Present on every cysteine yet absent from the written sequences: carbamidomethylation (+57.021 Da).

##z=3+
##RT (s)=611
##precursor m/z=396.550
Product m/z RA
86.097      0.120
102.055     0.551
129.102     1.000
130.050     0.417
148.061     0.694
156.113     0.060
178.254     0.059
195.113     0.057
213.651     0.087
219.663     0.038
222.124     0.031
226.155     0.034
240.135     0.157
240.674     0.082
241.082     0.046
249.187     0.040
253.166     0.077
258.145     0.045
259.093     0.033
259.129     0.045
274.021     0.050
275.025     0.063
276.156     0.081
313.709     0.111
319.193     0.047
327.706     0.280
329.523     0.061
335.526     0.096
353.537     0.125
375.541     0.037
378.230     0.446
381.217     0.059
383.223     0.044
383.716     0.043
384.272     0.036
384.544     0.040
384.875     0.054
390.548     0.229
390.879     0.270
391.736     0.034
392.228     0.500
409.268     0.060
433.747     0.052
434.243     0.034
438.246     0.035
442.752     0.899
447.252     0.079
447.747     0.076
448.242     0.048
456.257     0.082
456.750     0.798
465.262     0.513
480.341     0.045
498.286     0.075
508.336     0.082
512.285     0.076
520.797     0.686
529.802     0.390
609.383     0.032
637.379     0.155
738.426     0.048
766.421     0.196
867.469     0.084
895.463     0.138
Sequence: LRRVEEEKE - 0.99
Modifications: none | Molecular formula: C49H86N16O18 | Monoisotopic mass: 1186.6306 Da | Explained intensity: 53% | Backbone bonds with an ion: 5 of 8 | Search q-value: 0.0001 | Observed mass: 1186.628 Da | Order taken from the database: L1-R3, V4-E5
Explained peaks:
y1	148.061
y2	276.156
b3²⁺	213.651
b5²⁺	327.706
b6²⁺	392.228
b7²⁺	456.750
b8²⁺	520.797
y1-H2O	130.050
y2-H2O	258.145
y2-NH3	259.129
b2-NH3	253.166
b3-NH3	409.268
b4-NH3	508.336
b5-NH3	637.379
b5-NH3²⁺	319.193
b6-NH3	766.421
b6-H2O²⁺	383.223
b6-NH3²⁺	383.716
b7-NH3	895.463
b7-H2O²⁺	447.747
b8-NH3²⁺	512.285
p-H2O³⁺	390.548
p-NH3³⁺	390.879
int. EE-H2O	241.082
int. EE	259.093
L/I immonium	86.097
E immonium	102.055

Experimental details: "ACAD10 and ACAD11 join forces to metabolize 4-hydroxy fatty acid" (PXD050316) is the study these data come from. Biological source: Homo sapiens. Conditions of this sample: material: cell lysate affinity pull-down; extract: anti-HA pull-down. Peptides were produced with Glu-C as the protease. Instrument and fragmentation method: Orbitrap Fusion Lumos, HCD.